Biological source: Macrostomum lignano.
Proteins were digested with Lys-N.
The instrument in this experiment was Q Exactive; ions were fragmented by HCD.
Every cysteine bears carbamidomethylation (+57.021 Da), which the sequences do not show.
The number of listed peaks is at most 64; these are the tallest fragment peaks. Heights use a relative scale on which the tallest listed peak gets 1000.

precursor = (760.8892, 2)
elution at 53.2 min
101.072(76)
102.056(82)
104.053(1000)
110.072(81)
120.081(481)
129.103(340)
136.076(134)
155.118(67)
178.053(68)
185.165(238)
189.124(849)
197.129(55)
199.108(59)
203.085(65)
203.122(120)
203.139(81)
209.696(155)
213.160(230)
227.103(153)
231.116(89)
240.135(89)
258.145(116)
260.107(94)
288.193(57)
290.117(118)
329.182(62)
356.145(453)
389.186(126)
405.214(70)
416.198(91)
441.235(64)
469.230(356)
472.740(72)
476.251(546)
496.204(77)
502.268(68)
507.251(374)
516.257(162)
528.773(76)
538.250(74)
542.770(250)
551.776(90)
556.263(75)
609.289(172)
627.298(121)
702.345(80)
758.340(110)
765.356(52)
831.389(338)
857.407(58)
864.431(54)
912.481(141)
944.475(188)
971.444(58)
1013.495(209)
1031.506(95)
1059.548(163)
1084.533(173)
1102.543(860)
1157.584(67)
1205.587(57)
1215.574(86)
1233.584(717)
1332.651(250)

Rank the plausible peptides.
* KEFAPEEISAMVLG (0.99)

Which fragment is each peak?
* 102.056 = imm(E)
* 104.053 = imm(M)
* 120.081 = imm(F)
* 185.165 = VL-CO internal
* 189.124 = y2
* 199.108 = PE-CO internal
* 203.085 = AM internal
* 203.122 = MV-CO internal
* 213.160 = VL internal
* 227.103 = PE internal
* 231.116 = MV internal
* 240.135 = b2-H2O
* 258.145 = b2
* 288.193 = y3
* 290.117 = SAM internal
* 356.145 = PEE internal
* 389.186 = SAMV internal
* 405.214 = b3
* 416.198 = b7^2+
* 469.230 = PEEI internal
* 472.740 = b8^2+
* 476.251 = b4
* 507.251 = b9-H2O^2+
* 516.257 = b9^2+
* 542.770 = b10-H2O^2+
* 551.776 = b10^2+
* 556.263 = PEEIS internal
* 627.298 = PEEISA internal
* 702.345 = b6
* 831.389 = b7
* 944.475 = b8
* 1013.495 = b9-H2O
* 1031.506 = b9
* 1084.533 = b10-H2O
* 1102.543 = b10
* 1205.587 = a11
* 1215.574 = b11-H2O
* 1233.584 = b11
* 1332.651 = b12

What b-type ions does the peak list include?
b2, b3, b4, b6, b7, b8, b9, b10, b11 and b12.

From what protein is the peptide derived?
Endoplasmic reticulum chaperone BIP (A0A1I8IVM0), residues 349 to 362; it is shared, with other genes numbering 1.